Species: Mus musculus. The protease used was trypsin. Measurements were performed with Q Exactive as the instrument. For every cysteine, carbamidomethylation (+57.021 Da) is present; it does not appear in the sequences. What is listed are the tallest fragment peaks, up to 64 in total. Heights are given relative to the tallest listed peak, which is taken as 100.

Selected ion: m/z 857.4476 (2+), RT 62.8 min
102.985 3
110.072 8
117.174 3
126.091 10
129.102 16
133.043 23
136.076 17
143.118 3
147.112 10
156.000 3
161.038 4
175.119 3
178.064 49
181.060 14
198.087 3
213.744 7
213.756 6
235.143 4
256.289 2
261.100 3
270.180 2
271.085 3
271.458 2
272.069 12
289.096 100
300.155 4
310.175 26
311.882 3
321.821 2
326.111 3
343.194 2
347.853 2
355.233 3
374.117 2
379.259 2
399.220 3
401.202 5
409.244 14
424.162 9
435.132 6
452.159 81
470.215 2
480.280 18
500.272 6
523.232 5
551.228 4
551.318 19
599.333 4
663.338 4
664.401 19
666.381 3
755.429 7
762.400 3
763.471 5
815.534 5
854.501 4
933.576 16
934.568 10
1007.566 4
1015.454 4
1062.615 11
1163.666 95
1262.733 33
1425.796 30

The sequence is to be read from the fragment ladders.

The precursor, m/z 857.4476 with charge state 2+, has neutral mass 1712.881 Da.

From a start of water plus a proton (19.018), the y ions read from the C-terminal end:
y1 147.112: +128.094 = K
y2 310.175: +163.063 = Y
y3 409.244: +99.069 = V
y4 480.280: +71.036 = A
y5 551.318: +71.038 = A
y6 664.401: +113.083 = L/I
y7 763.471: +99.070 = V
y 933.576: +170.105 = possibly A + V, or G + L/I
y 1062.615: +129.039 = E
y 1163.666: +101.051 = T
y 1262.733: +99.067 = V
y 1425.796: +163.063 = Y
MH+ - last y ion: 288.09 = possibly C(+57.02) + Q

b ions, from the N-terminus, starting at a proton (1.007):
b2 289.096: +288.089 = possibly C(+57.02) + Q
b3 452.159: +163.063 = Y
b4 551.228: +99.069 = V

Combined: [288.089]YVTE[170.105]VLAAVYK. These steps give only the mass of each gap. I and L are not distinguished.

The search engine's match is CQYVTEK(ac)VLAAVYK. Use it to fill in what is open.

Gap 288.089 -> C(cam)Q (288.089)
Gap 170.105 -> K(ac) (170.106)
Whole peptide: calculated 1712.881 Da, measured 1712.881.

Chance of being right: 0.99
Peak identities: 126.091 -> Imm-K(ac)-17, 129.102 -> y1-18, 133.043 -> a1, 136.076 -> Imm-Y, 143.118 -> Imm-K(ac), 147.112 -> y1, 261.100 -> a2, 270.180 -> internal-K(ac)V, 271.085 -> b2-18, 272.069 -> b2-17, 289.096 -> b2, 300.155 -> internal-EK(ac), 310.175 -> y2, 355.233 -> internal-VLAA, 399.220 -> internal-EK(ac)V, 401.202 -> internal-TEK(ac), 409.244 -> y3, 424.162 -> a3, 435.132 -> b3-17, 452.159 -> b3, 480.280 -> y4, 500.272 -> internal-VTEK(ac), 523.232 -> a4, 551.228 -> b4, 551.318 -> y5, 664.401 -> y6, 763.471 -> y7, 933.576 -> y8, 1062.615 -> y9, 1163.666 -> y10, 1262.733 -> y11, 1425.796 -> y12